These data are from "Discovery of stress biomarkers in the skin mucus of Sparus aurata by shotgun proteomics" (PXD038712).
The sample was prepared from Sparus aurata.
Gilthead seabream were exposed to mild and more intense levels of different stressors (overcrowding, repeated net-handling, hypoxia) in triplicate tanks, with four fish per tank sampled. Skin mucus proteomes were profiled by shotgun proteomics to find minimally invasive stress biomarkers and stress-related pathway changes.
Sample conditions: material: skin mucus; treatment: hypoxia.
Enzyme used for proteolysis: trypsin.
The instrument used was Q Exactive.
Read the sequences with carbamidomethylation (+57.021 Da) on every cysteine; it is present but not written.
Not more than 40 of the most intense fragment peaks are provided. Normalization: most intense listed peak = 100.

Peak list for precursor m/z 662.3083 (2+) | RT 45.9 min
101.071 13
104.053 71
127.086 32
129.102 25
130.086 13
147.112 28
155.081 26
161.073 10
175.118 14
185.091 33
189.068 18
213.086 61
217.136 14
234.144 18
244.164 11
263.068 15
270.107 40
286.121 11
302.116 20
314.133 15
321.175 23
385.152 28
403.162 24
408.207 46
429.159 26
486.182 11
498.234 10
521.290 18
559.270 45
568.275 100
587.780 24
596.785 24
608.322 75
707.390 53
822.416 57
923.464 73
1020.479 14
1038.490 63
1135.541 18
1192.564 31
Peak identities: 147.112 y1, 234.144 y2, 321.175 y3, 408.207 y4, 521.290 y5, 608.322 y6, 707.390 y7, 822.416 y8, 923.464 y9, 1038.490 y10, 1135.541 y11, 568.275 y11++, 1192.564 y12, 596.785 y12++, 189.068 b2, 286.121 b3, 129.102 y1-H2O, 130.086 y1-NH3, 1020.479 y10-H2O, 559.270 y11-H2O++, 587.780 y12-H2O++, 161.073 a2, 127.086 int. GP-CO, 155.081 int. GP, 185.091 int. PD-CO, 213.086 int. PD, 270.107 int. GPD, 314.133 int. PDT, 429.159 int. PDTD, 104.053 imm M
Top candidate: MGPDTDVSLSSSK (confidence 99%)
Modifications: none
Elemental formula: C53H90N14O23S
Calculated mass: 1322.6024 Da
Precursor mass error: -0.3 ppm
Explained intensity: 87%
Backbone bonds with an ion: 12 of 12
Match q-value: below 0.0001
Protein: AHNAK nucleoprotein (AHNAK, A0A671VWS5)
Residues: 504-516
Taxon: Sparus aurata
Residues whose order the peaks leave open: none